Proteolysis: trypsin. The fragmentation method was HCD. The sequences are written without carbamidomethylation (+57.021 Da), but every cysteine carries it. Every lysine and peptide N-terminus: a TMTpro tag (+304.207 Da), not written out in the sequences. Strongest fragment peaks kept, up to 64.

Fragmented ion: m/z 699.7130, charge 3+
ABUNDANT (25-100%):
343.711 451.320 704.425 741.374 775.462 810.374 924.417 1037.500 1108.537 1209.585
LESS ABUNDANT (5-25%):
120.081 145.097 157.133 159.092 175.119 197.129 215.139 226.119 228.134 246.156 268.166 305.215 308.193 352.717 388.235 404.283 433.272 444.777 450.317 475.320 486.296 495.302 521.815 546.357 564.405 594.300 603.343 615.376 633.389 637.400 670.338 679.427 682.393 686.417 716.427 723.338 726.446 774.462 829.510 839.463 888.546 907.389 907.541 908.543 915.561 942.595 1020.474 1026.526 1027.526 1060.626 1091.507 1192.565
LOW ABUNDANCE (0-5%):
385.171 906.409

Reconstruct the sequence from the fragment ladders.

Precursor m/z 699.7130, charge 3+, neutral mass 2096.117 Da.

Here is the y series, read from the C-terminus and starting from water plus a proton (19.018):
y1 175.119: +156.101 = R
y2 246.156: +71.037 = A
y? 594.300: +348.144 = residues not identified by this step
y? 723.338: +129.038 = E
y? 810.374: +87.036 = S
y? 924.417: +114.043 = N
y? 1037.500: +113.083 = L/I
y? 1108.537: +71.037 = A
y? 1209.585: +101.048 = T
Remainder from the last y ion to MH+: 887.54 = residues not identified by this step

b series (read from the N-terminus; start 1.007, a proton):
b1 433.272: +432.265 = Q with the terminal +304.21
b2 546.357: +113.085 = L/I
b3 633.389: +87.032 = S
b4 704.425: +71.036 = A
b5 775.462: +71.037 = A
b6 888.546: +113.084 = L/I
b8 1060.626: +172.080 = a gap that could be A + T

Result: QLSAALTALNSE[348.144]AR, incomplete where a mass is shown. Leu and Ile weigh the same, so both are written L.

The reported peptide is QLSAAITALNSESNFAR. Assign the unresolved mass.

SNF accounts for the 348.144 gap (calc. 348.143).
The peptide's calculated mass is 2096.119 Da.

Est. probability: 99%
Identified fragments: 120.081 imm F | 175.119 y1 | 197.129 internal-IT-H2O | 215.139 internal-IT | 228.134 internal-LN | 246.156 y2 | 305.215 tag ion | 433.272 b1 | 546.357 b2 | 594.300 y5 | 615.376 b3-H2O | 633.389 b3 | 686.417 b4-H2O | 704.425 b4 | 723.338 y6 | 775.462 b5 | 810.374 y7 | 888.546 b6 | 906.409 y8-H2O | 907.389 y8-NH3 | 924.417 y8 | 1020.474 y9-NH3 | 1037.500 y9 | 1060.626 b8 | 1091.507 y10-NH3 | 1108.537 y10 | 1192.565 y11-NH3 | 1209.585 y11